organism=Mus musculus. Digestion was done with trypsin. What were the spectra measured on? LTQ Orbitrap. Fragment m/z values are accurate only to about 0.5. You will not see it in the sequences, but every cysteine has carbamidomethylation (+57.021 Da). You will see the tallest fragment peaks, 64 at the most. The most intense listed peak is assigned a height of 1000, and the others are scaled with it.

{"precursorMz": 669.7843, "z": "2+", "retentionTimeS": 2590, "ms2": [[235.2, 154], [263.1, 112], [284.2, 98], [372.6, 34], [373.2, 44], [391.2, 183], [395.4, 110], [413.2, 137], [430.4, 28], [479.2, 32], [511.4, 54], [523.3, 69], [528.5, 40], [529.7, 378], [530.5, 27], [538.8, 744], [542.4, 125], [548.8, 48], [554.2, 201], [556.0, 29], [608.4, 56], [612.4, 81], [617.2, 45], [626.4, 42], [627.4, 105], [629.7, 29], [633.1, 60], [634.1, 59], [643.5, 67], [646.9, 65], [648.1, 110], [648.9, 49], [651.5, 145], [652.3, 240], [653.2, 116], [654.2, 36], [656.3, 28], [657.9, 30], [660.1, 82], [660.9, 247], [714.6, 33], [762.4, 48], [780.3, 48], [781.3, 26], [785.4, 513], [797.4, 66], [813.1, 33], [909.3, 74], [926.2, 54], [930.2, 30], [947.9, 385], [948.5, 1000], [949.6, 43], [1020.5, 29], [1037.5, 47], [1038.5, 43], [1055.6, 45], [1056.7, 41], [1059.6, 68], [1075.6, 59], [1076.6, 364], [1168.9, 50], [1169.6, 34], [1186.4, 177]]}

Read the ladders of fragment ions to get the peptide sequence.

A neutral mass of 1337.554 Da follows from the precursor at m/z 669.7843 with charge 2+.

y series, C-terminal end first, starting from the mass of water plus a proton (19.018):
y2 284.2: +265.2 = a gap, perhaps H + K/Q
y3 413.2: +129.0 = E
y4 542.4: +129.2 = E
y6 785.4: +243.0 = a gap, perhaps D + K/Q, or E + N, or G + W, or R + S
y7 948.5: +163.1 = Y
y8 1076.6: +128.1 = K/Q
MH+ minus the last y ion: 262.0 = a gap, perhaps D + F, or D + M(+15.99), or M + M, or V + Y

b series, N-terminal residue first, counted from a proton (1.007):
b2 263.1: +262.1 = a gap, perhaps D + F, or D + M(+15.99), or M + M, or V + Y
b3 391.2: +128.1 = K/Q
b4 554.2: +163.0 = Y
b6 797.4: +243.2 = a gap, perhaps D + K/Q, or E + N, or G + W, or R + S
b? 1186.4: +389.0 = a gap that this step does not resolve
What remains between the final b ion and the whole peptide (MH+, less water)? 134.2 = a gap that this step does not resolve

Across the two ladders, b 1186.4 to the complement of y 284.2: 131.0 = M

These singly charged ions give only part of the sequence: <262.1>(K/Q)Y<243.2>EEM<134.2>.

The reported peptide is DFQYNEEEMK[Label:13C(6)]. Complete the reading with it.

262.1 Da is DF, whose residues add up to 262.095.
243.2 Da is NE, whose residues add up to 243.086.
134.2 Da is K[Label:13C(6)], whose residues add up to 134.115.
The peptide's calculated mass is 1337.554 Da.

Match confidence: confident, 99%
Peaks accounted for: 948.5: y7, 538.8: y8++, 785.4: y6, 529.7: y8-H2O++, 1076.6: y8, 660.9: prec-H2O++, 554.2: b4, 391.2: b3, 1186.4: b9, 235.2: a2, 413.2: y3, 542.4: y4, 263.1: b2, 284.2: y2, 612.4: y9++, 909.3: b7-NH3, 797.4: b6, 780.3: b6-NH3, 1037.5: b8-H2O, 373.2: b3-H2O, 949.6: y7 M+1, 781.3: b6-NH3 M+1